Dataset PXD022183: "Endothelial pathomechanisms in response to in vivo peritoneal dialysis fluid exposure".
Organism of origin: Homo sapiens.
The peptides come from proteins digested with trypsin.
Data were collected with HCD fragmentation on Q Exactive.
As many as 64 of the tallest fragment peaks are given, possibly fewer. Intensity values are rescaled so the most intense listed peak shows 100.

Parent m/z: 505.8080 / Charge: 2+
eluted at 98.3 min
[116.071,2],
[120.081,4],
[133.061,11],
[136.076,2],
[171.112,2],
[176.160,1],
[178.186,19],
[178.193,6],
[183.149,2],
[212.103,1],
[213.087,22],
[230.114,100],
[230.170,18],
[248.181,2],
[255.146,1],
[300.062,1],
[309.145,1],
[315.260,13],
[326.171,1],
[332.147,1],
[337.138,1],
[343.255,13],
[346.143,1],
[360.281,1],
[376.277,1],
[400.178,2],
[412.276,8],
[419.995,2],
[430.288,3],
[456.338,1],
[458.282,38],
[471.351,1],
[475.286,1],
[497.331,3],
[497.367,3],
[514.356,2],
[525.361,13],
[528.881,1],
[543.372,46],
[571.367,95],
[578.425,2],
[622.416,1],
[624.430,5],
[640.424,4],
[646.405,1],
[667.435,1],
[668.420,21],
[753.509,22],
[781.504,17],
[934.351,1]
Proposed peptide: [TMT6plex]-IDIPINP
Probability: 0.65
Competing matches: [TMT6plex]-IDIIPNP - 0.10
Precursor neutral mass: 1009.601 Da
Assignments (top candidate):
y1+	116.071
y2+	230.114
b1+	343.255
b2+	458.282
b3+	571.367
b4+	668.420
b5+	781.504
y2-H2O+	212.103
y2-NH3+	213.087
y3-NH3+	326.171
a1+	315.260
a2+	430.288
a3+	543.372
a4+	640.424
a5+	753.509
intact tag	230.170